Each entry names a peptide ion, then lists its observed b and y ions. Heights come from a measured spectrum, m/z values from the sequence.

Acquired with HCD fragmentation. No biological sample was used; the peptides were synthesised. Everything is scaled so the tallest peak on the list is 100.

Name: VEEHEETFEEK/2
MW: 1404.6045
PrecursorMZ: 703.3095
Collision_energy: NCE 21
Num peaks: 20
147.113 12 y1
229.118 17 b2
276.155 32 y2
358.161 9 b3
495.220 16 b4
524.733 40 y8^2
589.254 100 y9^2
624.262 15 b5
630.257 6 b10^2
653.314 11 y5
653.775 24 y10^2
753.305 10 b6
782.357 18 y6
854.353 5 b7
911.399 28 y7
1001.421 5 b8
1048.458 16 y8
1130.464 33 b9
1177.501 17 y9
1259.506 19 b10

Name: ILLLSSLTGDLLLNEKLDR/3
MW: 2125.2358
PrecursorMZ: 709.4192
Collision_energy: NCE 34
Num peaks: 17
175.119 23 y1
227.175 100 b2
340.259 23 b3
403.230 5 y3
531.325 6 y4
643.359 14 y11^2
693.883 15 y12^2
750.425 11 y13^2
774.410 22 y6
793.941 15 y14^2
837.457 27 y15^2
887.495 27 y7
893.999 17 y16^2
950.541 14 y17^2
1000.579 15 y8
1285.711 12 y11
1386.759 12 y12

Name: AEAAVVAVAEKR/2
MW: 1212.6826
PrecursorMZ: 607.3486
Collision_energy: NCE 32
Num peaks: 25
175.119 9 y1
201.087 36 b2
272.124 54 b3
303.214 16 y2
337.203 2 y6^2
343.161 46 b4
386.737 8 y7^2
432.257 5 y3
436.272 8 y8^2
442.230 26 b5
471.790 10 y9^2
503.294 17 y4
507.309 20 y10^2
541.298 8 b6
571.830 4 y11^2
602.362 26 y5
612.335 4 b7
673.399 69 y6
711.404 2 b8
772.468 100 y7
782.441 1 b9
871.536 40 y8
942.573 18 y9
1013.610 21 y10
1142.653 1 y11

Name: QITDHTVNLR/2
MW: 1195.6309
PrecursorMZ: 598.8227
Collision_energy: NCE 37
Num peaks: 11
175.119 89 y1
242.150 12 b2
288.203 7 y2
370.214 24 y6^2
402.246 17 y3
478.251 7 y8^2
501.314 39 y4
602.362 92 y5
739.421 100 y6
854.448 32 y7
955.496 82 y8

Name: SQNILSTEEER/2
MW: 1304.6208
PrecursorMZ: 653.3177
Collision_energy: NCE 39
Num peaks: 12
175.119 45 y1
216.098 100 b2
304.162 18 y2
330.141 42 b3
433.204 14 y3
443.225 7 b4
562.247 7 y4
663.294 16 y5
750.326 66 y6
863.411 91 y7
976.495 17 y8
1090.537 30 y9

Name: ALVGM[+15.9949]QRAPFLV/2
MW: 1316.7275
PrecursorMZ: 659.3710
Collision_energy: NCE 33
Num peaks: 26
118.086 8 y1
185.128 100 b2
231.170 38 y2
284.197 13 b3
341.218 6 b4
378.239 2 y3
386.710 7 b7^2
422.229 17 b8^2
470.755 12 b9^2
475.292 16 y4
488.254 3 b5
544.289 18 b10^2
546.329 4 y5
567.310 4 y10^2
600.832 4 b11^2
616.312 1 b6
702.430 12 y6
772.413 11 b7
830.488 18 y7
843.451 32 b8
940.503 1 b9
977.524 9 y8
1034.545 73 y9
1087.572 43 b10
1133.614 26 y10
1200.656 7 b11

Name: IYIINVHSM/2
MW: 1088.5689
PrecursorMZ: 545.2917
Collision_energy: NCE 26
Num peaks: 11
150.058 10 y1
237.090 6 y2
277.155 73 b2
374.149 11 y3
390.239 15 b3
407.218 7 y7^2
473.218 5 y4
488.750 5 y8^2
587.261 24 y5
700.345 50 y6
813.429 100 y7

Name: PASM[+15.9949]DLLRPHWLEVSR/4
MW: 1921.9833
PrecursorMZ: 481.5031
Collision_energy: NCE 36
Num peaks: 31
169.097 20 b2
175.119 21 y1
256.129 7 b3
262.151 12 y2
361.219 39 y3
403.165 1 b4
440.889 1 b11^3
450.734 6 b8^2
463.746 4 y7^2
469.274 4 y11^3
490.262 100 y4
499.260 4 b9^2
507.616 1 y12^3
512.272 6 y8^2
518.192 11 b5
556.628 2 y13^3
567.790 27 b10^2
585.638 4 y14^3
590.323 13 y9^2
603.346 82 y5
609.317 1 y15^3
646.865 35 y10^2
703.407 28 y11^2
760.920 50 y12^2
789.425 27 y6
834.438 3 y13^2
877.954 1 y14^2
900.461 5 b8
926.484 3 y7
1023.537 12 y8
1134.572 1 b10

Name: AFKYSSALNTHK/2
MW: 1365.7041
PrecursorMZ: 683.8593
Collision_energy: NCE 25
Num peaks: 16
147.113 13 y1
219.113 8 b2
284.172 6 y2
347.208 22 b3
510.271 32 b4
574.807 100 y10^2
597.303 17 b5
610.807 7 b11^2
612.346 8 y5
648.341 16 y11^2
755.372 7 b7
770.416 23 y7
857.448 66 y8
1020.511 95 y9
1148.606 16 y10
1220.606 5 b11

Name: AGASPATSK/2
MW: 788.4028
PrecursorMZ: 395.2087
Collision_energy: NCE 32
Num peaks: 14
129.066 58 b2
147.113 18 y1
200.103 21 b3
234.145 15 y2
252.145 42 y5^2
287.135 3 b4
295.661 7 y6^2
335.193 40 y3
384.188 2 b5
406.230 23 y4
503.282 100 y5
590.314 53 y6
661.352 22 y7
718.373 49 y8

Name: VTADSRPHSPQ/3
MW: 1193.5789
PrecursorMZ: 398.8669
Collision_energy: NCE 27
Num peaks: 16
147.076 8 y1
201.123 15 b2
244.129 72 y2
331.161 15 y3
387.187 3 b4
404.707 25 y7^2
432.720 2 b8^2
462.220 8 y8^2
468.220 1 y4
476.236 3 b9^2
497.739 46 y9^2
548.263 100 y10^2
565.273 14 y5
808.406 5 y7
923.433 10 y8
994.470 1 y9

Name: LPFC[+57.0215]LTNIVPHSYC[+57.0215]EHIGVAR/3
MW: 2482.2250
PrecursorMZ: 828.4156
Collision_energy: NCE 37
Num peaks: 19
175.119 17 y1
211.144 27 b2
246.156 8 y2
358.213 10 b3
402.246 25 y4
515.330 15 y5
518.243 17 b4
652.389 29 y6
664.812 22 y11^2
713.338 36 y12^2
762.872 6 y13^2
781.432 12 y7
846.418 20 b7
941.462 14 y8
1104.526 31 y9
1191.557 56 y10
1328.616 20 y11
1425.669 100 y12
1524.738 10 y13

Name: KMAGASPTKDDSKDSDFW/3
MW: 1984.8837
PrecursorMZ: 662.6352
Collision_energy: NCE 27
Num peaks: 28
205.097 74 y1
260.143 10 b2
331.180 4 b3
352.166 39 y2
459.238 7 b5
494.250 9 b10^2
546.270 20 b6
551.763 13 b11^2
595.280 10 b12^2
621.767 7 y10^2
659.327 9 b13^2
716.840 9 b14^2
720.818 13 y12^2
744.371 22 b8
760.357 10 b15^2
764.334 12 y13^2
797.346 4 y6
799.852 6 y14^2
817.870 53 b16^2
828.363 26 y15^2
863.881 100 y16^2
872.466 4 b9
884.378 12 y7
891.404 93 b17^2
929.402 77 y17^2
999.405 6 y8
1102.520 4 b11
1114.432 18 y9

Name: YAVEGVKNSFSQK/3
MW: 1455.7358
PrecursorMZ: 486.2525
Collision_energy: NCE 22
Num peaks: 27
147.113 1 y1
235.108 27 b2
275.171 1 y2
298.656 1 y5^2
334.176 3 b3
355.677 1 y6^2
362.203 2 y3
374.205 1 b7^2
419.725 2 y7^2
431.227 1 b8^2
463.219 1 b4
469.259 1 y8^2
474.743 1 b9^2
497.769 14 y9^2
509.272 1 y4
520.240 1 b5
562.291 24 y10^2
596.304 1 y5
611.825 100 y11^2
619.309 1 b6
647.344 52 y12^2
710.347 3 y6
747.404 1 b7
838.442 1 y7
861.446 1 b8
948.479 1 b9
994.532 1 y9